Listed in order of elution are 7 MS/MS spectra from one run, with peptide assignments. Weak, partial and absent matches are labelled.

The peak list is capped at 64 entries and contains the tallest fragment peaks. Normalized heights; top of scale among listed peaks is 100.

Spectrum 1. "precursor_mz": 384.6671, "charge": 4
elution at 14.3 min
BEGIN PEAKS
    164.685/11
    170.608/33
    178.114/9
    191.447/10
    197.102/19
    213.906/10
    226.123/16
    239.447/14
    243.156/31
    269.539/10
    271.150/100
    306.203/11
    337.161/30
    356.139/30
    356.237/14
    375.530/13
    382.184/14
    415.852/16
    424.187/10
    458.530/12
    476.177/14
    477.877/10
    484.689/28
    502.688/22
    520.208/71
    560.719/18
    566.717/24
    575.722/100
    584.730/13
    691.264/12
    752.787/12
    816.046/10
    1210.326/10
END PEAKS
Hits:
* GRGPEAQEGRPAESG and a calcium ion in place of two protons (+37.947 Da), position not fixed by the fragments [0.40]
Annotation: b3 at 271.150, y11-H2O^2 at 575.722, y10^2 at 520.208, a3 at 243.156, y7^2 at 356.139, y9^2 at 484.689, b2-NH3 at 197.102, y9-NH3^2 at 476.177, y11^2 at 584.730, b13^3 at 458.530

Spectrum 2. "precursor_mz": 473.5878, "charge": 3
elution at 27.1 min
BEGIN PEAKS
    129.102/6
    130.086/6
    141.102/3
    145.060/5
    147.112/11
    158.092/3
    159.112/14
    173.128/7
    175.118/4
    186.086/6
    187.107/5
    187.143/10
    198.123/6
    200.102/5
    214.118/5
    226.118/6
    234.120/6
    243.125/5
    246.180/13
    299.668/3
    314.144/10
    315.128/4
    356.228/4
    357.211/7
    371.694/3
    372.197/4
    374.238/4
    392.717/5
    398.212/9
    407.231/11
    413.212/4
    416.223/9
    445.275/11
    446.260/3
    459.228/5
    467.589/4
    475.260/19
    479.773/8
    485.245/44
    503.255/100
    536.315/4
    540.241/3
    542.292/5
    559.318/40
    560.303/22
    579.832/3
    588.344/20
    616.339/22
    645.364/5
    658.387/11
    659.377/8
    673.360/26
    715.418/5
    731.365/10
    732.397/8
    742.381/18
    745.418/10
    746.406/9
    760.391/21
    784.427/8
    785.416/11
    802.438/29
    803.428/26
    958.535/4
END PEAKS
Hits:
* RGTTSLGSVN(deam)AQVK [0.50]
* RGTTSLGSVNAQVK via the M+1 peak [0.45]
Annotation for the first candidate: b5 at 503.255, b5-H2O at 485.245, b7 at 673.360, y8 at 803.428, b6 at 616.339, y5 at 560.303, b8 at 760.391, a6 at 588.344, a5 at 475.260, b8-H2O at 742.381, SV-CO internal at 159.112, y2 at 246.180, y1 at 147.112, y8-H2O at 785.416, y4 at 445.275, b4 at 416.223, y7 at 746.406, b4-H2O at 398.212, a8 at 732.397, y3-NH3 at 357.211, y1-H2O at 129.102, y1-NH3 at 130.086, GS internal at 145.060, b5-H2O^2 at 243.125, SV internal at 187.107, b4-NH3^2 at 200.102, a7 at 645.364, y3-H2O at 356.228, y3 at 374.238, precursor-H2O^3 at 467.589, N(deam)AQ internal at 315.128, b8-H2O^2 at 371.694, b3^2 at 158.092, b6-H2O^2 at 299.668

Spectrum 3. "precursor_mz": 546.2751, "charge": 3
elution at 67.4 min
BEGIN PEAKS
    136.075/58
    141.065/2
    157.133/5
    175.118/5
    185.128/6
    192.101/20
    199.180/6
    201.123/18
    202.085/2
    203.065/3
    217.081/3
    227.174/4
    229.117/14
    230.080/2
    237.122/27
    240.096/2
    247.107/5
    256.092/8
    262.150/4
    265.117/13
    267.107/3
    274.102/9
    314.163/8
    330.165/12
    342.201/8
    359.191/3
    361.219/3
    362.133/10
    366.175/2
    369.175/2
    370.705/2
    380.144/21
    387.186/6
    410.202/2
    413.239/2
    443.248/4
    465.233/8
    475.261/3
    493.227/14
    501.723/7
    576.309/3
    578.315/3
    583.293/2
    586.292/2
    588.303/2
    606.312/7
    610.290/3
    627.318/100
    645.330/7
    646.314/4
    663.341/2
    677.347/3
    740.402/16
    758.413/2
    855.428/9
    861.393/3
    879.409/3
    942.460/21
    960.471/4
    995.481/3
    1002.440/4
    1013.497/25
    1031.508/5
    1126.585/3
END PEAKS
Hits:
* YTDLIASDIS(-h2o)TNVSR [0.55]
* YTDLIASD(-h2o)ISTNVSR [0.10]
* YTDLIAS(-h2o)DISTNVSR [0.10]
Localization is not certain.
Annotation for the first candidate: y6-H2O at 627.318, Imm-Y at 136.075, a2 at 237.122, y10-H2O at 1013.497, b3 at 380.144, y9-H2O at 942.460, DL-CO internal at 201.123, y7-H2O at 740.402, b4 at 493.227, DL internal at 229.117, b2 at 265.117, TDL internal at 330.165, b3-H2O at 362.133, ASD internal at 274.102, y8-H2O at 855.428, y6-H2O^2 at 314.163, DLI internal at 342.201, a4 at 465.233, ASD-H2O internal at 256.092, b5 at 606.312, y6 at 645.330, IASD internal at 387.186, IA internal at 185.128, LI-CO internal at 199.180, y10 at 1031.508, IA-CO internal at 157.133, b2-H2O at 247.107, y1 at 175.118, y2 at 262.150, TDLI internal at 443.248, LI internal at 227.174, y9 at 960.471, b8 at 879.409, TD internal at 217.081, y3 at 361.219, y11-H2O at 1126.585, SD internal at 203.065, a5 at 578.315, b8-H2O at 861.393, b6 at 677.347, y5 at 576.309, y4 at 475.261, b5-H2O at 588.303, DLIA internal at 413.239, y7 at 758.413, y7-H2O^2 at 370.705

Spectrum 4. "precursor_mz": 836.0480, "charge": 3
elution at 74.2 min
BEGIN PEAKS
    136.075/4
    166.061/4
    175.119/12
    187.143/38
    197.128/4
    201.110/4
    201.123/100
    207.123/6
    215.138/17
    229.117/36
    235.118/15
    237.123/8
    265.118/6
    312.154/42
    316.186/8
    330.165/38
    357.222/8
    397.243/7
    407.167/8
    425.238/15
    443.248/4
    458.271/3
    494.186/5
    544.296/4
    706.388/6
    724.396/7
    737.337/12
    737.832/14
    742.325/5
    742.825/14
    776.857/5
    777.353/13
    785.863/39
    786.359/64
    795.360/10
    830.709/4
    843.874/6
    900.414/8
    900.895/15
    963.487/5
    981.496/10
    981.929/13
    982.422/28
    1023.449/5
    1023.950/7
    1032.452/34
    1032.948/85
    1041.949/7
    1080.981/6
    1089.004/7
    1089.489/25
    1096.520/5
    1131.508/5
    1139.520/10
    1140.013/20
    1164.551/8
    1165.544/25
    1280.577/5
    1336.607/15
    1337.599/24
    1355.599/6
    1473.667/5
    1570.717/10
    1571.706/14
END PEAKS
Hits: no reliable match

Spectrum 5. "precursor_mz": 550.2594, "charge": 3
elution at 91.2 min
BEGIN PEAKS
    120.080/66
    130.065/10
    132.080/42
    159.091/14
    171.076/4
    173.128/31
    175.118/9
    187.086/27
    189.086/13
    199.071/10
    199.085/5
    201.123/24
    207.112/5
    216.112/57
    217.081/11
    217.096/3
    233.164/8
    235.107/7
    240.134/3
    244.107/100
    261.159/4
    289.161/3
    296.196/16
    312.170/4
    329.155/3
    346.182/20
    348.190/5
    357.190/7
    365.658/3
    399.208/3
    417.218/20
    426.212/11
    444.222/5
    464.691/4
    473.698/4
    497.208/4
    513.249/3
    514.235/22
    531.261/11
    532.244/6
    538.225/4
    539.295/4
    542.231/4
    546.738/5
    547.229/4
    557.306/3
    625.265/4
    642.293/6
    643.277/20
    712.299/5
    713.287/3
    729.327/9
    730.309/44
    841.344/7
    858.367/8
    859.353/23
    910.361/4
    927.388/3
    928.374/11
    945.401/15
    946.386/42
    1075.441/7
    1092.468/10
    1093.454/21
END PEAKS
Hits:
* GWLSLFSESE(-h2o)NAGNR [0.70]
* GWLSLFSES(-h2o)ENAGNR [0.20]
Localization is not certain.
Annotation for the first candidate: b2 at 244.107, Imm-F at 120.080, a2 at 216.112, LS-CO internal at 173.128, LS internal at 201.123, y5-NH3 at 514.235, y4 at 417.218, y3 at 346.182, y9 at 945.401, Imm-W at 159.091, SE-CO internal at 189.086, SE internal at 217.081, y9-NH3 at 928.374, b4-H2O at 426.212, y5 at 531.261, SE(-h2o) internal at 199.071, y10 at 1092.468, y1 at 175.118, y7 at 729.327, y8 at 858.367, LF-CO internal at 233.164, b3 at 357.190, y8-NH3 at 841.344, y10-NH3 at 1075.441, FS internal at 235.107, y6 at 642.293, y7-NH3 at 712.299, SLF internal at 348.190, FS-CO internal at 207.112, y10^2 at 546.738, b4 at 444.222, SE(-h2o)-CO internal at 171.076, LF internal at 261.159, y10-NH3^2 at 538.225, y6-NH3 at 625.265, y9-NH3^2 at 464.691, b5-H2O at 539.295, b5 at 557.306, FS-H2O internal at 217.096, y3-NH3 at 329.155, y2 at 289.161, y9-H2O at 927.388, y4-H2O at 399.208

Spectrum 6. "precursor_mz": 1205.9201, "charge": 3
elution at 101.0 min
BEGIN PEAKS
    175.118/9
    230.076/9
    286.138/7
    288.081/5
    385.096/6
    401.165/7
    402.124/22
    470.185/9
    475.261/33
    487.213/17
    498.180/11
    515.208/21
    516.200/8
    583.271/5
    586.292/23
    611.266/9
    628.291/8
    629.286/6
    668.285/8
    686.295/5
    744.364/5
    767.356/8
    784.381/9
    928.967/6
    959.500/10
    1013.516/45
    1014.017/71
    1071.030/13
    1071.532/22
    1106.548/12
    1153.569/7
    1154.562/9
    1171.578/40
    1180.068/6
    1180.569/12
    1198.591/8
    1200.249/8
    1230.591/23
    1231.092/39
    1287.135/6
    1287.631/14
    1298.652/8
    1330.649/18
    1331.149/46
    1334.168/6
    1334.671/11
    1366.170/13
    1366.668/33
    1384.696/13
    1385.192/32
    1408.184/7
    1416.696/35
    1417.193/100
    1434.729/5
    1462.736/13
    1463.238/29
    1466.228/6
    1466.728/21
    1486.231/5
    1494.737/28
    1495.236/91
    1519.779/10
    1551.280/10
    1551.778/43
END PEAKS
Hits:
* NDDGLLGVTASITM(ox)AN(deam)GIQLQVTDPDRNVDTAQR [0.95]
Annotation: y26^2 iso1 at 1417.193, y28^2 iso1 at 1495.236, y18^2 iso1 at 1014.017, y24^2 iso1 at 1331.149, y18^2 at 1013.516, y10 at 1171.578, y22^2 iso1 at 1231.092, y26^2 at 1416.696, y25^2 iso1 at 1366.668, y4 at 475.261, y26-CH4SO^2 iso1 at 1385.192, y28-CH4SO^2 iso1 at 1463.238, y28^2 at 1494.737, y22^2 at 1230.591, y10^2 at 586.292, y19^2 iso1 at 1071.532, b4 at 402.124, y27^2 iso1 at 1466.728, b5 at 515.208, y24^2 at 1330.649, a5 at 487.213, y23^2 iso1 at 1287.631, y25^2 at 1366.170, y28-CH4SO^2 at 1462.736, y26-CH4SO^2 at 1384.696, y19^2 at 1071.030, y21^2 iso1 at 1180.569, y20^2 at 1106.548, y25-CH4SO^2 iso1 at 1334.671, b5-NH3 at 498.180, y29^2 at 1551.280, y8 at 959.500, y10-NH3 at 1154.562, y1 at 175.118, b8 at 784.381, b2 at 230.076, b6-NH3 at 611.266, b7-NH3 at 668.285, b6 at 628.291, precursor-NH3^3 at 1200.249, y22-CH4SO^2 at 1198.591, b8-NH3 at 767.356, y24-CH4SO^2 at 1298.652, y10-H2O at 1153.569, DGL internal at 286.138, y26-NH3^2 at 1408.184, DDGL internal at 401.165, b4-NH3 at 385.096, y27^2 at 1466.228, y23^2 at 1287.135, y21^2 at 1180.068, y25-CH4SO^2 at 1334.168, DDG internal at 288.081, y28-NH3^2 at 1486.231

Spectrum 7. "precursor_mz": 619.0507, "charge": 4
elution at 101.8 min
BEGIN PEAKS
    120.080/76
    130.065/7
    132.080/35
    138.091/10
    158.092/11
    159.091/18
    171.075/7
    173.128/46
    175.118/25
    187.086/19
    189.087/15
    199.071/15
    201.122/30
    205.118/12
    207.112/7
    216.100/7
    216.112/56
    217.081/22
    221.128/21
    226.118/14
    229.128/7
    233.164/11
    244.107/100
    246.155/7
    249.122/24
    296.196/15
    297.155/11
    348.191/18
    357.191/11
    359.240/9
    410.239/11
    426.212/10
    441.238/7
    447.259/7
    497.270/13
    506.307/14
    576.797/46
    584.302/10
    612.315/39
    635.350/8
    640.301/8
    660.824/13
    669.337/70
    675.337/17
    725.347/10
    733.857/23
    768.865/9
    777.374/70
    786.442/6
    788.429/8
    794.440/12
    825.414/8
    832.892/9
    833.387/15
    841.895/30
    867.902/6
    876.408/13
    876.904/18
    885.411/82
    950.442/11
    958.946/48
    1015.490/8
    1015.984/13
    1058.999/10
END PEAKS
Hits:
* GWLSLFSESENAGNRW(kyn)EFLAR [0.90]
Annotation: b2 at 244.107, y15^2 at 885.411, Imm-F at 120.080, y13^2 at 777.374, y11^2 at 669.337, a2 at 216.112, y16^2 at 958.946, y9^2 at 576.797, LS-CO internal at 173.128, y10^2 at 612.315, y14^2 at 841.895, LS internal at 201.122, y1 at 175.118, y12^2 at 733.857, SE internal at 217.081, SLF internal at 348.191, y15-NH3^2 at 876.904, Imm-W at 159.091, y14-NH3^2 at 833.387, SE-H2O internal at 199.071, SE-CO internal at 189.087, y4 at 506.307, y15-H2O^2 at 876.408, y11-NH3^2 at 660.824, y17^2 iso1 at 1015.984, y1-NH3 at 158.092, b3 at 357.191, b4-H2O at 426.212, y18^2 at 1058.999, y12-NH3^2 at 725.347, y13-NH3^2 at 768.865, y3 at 359.240, y14-H2O^2 at 832.892, y17^2 at 1015.490, y5 at 635.350, y2-NH3 at 229.128, y2 at 246.155

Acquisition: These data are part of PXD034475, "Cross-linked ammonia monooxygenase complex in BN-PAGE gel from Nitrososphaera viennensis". Sample source (organism): Nitrososphaera viennensis EN76. Membranes from ultracentrifugation, DDM extraction, BN-PAGE; AMO band cut and cross-linked in-gel with DSSO, trypsin digestion; nano-LC (UltiMate 3000 RSLC) on Q Exactive HF-X, with or without FAIMS at CV -40/-55/-70 V. The sample: strain: EN76; material: membrane protein complex (ammonia monooxygenase band); treatment: DSSO cross-linking; medium: freshwater medium with ammonium chloride and pyruvate, continuous culture; extract: DDM membrane extract, BN-PAGE band 7. The sample was digested using trypsin. Tandem mass spectra were obtained by HCD.